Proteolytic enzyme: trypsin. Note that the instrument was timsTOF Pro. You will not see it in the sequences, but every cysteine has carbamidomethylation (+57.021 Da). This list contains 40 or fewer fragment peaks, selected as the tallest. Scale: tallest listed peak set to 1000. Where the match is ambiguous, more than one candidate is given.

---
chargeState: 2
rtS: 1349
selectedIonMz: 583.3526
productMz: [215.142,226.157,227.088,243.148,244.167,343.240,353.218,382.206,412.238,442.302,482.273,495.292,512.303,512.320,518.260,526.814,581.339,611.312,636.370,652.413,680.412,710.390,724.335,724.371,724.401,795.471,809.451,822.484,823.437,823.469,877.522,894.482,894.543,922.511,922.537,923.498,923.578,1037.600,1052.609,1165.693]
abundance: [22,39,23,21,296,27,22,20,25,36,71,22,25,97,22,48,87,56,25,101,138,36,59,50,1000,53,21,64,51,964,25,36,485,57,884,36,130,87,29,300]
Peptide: IELRPDVVPK (secure, 99%)
Calculated mass: 1164.6867 Da
Precursor error: +3.4 ppm
Share of listed intensity explained: 81%
Bond coverage: 6 of 9
Observed mass: 1164.691 Da
Termini: one end was not made by the enzyme
Peak assignments:
  215.142 a2
  226.157 y2-H2O
  244.167 y2
  343.240 y3
  412.238 b7²⁺
  442.302 y4
  482.273 int. LRPD
  495.292 b4-NH3
  512.320 b4
  526.814 y9²⁺
  636.370 y6-H2O
  724.401 b6
  795.471 a7
  823.469 b7
  894.543 a8
  922.537 b8
  923.578 y8
  1052.609 y9
  1165.693 prec